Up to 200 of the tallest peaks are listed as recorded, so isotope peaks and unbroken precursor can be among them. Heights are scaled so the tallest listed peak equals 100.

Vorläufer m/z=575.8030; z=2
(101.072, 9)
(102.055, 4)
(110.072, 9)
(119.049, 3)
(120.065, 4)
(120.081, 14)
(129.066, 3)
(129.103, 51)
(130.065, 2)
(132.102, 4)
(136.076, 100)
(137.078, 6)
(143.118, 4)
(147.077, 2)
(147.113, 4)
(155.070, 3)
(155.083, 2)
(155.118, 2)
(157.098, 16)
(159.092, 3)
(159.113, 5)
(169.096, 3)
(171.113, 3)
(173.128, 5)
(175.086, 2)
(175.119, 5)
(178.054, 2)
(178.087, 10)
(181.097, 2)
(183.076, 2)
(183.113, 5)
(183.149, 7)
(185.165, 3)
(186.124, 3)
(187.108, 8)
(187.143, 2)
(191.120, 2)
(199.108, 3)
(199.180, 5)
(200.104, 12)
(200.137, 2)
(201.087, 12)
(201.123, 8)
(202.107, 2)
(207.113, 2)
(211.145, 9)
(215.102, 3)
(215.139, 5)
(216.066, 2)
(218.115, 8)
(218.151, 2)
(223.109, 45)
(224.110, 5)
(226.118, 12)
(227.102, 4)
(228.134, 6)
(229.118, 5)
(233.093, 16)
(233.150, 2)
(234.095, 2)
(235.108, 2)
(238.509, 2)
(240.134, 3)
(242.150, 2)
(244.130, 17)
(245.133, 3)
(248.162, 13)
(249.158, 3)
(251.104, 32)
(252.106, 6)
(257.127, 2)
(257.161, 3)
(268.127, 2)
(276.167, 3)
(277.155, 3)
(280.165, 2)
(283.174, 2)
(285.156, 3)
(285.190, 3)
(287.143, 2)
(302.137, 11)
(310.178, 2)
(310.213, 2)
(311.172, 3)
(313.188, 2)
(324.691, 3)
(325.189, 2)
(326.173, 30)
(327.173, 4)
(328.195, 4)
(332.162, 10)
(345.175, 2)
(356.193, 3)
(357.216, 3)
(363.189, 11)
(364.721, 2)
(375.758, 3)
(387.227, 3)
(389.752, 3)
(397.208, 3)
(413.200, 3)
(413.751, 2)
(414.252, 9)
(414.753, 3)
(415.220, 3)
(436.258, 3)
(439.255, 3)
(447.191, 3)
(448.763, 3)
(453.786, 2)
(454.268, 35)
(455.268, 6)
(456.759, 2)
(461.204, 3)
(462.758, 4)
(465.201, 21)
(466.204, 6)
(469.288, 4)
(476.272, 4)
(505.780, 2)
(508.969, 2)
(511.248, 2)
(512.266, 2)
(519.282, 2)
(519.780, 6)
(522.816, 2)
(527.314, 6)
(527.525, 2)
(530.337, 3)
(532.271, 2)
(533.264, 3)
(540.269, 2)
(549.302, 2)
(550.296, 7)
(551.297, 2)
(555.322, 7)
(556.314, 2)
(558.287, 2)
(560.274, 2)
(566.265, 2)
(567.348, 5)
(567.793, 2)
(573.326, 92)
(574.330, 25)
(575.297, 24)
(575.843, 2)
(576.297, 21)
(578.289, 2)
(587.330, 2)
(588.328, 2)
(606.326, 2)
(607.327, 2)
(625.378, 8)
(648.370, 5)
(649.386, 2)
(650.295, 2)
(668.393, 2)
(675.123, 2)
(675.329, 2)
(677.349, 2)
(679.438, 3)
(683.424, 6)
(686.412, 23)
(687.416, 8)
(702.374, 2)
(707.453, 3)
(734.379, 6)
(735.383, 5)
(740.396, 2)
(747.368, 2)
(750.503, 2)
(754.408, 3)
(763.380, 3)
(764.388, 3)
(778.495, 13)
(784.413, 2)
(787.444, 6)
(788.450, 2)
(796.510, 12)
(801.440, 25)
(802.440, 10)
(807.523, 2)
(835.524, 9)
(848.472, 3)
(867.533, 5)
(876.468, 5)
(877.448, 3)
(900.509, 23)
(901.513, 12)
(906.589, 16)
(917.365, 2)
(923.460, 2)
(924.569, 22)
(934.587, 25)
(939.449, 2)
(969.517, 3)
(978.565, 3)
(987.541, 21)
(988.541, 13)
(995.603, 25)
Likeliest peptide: YSVDIPLDKT [0.99]
Calculated mass: 1149.5918 Da; Precursor mass error: -0.3 ppm; Intensity explained: 50%; Cleavages seen: 9 of 9; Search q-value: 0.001; Protein's organism: Homo sapiens; Residues the ladder does not order: none
Fragment ions:
- y1-H2O, 102.055
- y1, 120.065
- immonium Y, 136.076
- immonium Y 13C, 137.078
- int(SV-CO), 159.113
- int(SV-H2O), 169.096
- int(IP-CO), 183.149
- int(SV), 187.108
- int(DI-CO), 201.123
- int(IP), 211.145
- int(VD), 215.102
- a2, 223.109
- a2 13C, 224.110
- int(DI), 229.118
- b2-H2O, 233.093
- b2-H2O 13C, 234.095
- int(DK), 244.130
- int(DK) 13C, 245.133
- y2, 248.162
- b2, 251.104
- b2 13C, 252.106
- int(SVD), 302.137
- int(DIP), 326.173
- int(DIP) 13C, 327.173
- b3-H2O, 332.162
- y3-H2O, 345.175
- int(LDK), 357.216
- y3, 363.189
- int(SVDI), 415.220
- int(DIPL), 439.255
- b4-H2O, 447.191
- int(PLDK), 454.268
- int(PLDK) 13C, 455.268
- b4, 465.201
- b4 13C, 466.204
- y4, 476.272
- y5-H2O, 555.322
- b5-H2O, 560.274
- y5, 573.326
- y5 13C, 574.330
- b5, 578.289
- y6, 686.412
- y6 13C, 687.416
- y7-NH3, 784.413
- y7, 801.440
- y7 13C, 802.440
- y8, 900.509
- y8 13C, 901.513
- y9, 987.541
- y9 13C, 988.541

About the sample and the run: Source organism: Homo sapiens. Sample conditions: material: sperm; extract: acid-extracted protamines, gel bands of protamine 1 and 2. Digested with trypsin. Spectra were acquired on Orbitrap Fusion Lumos.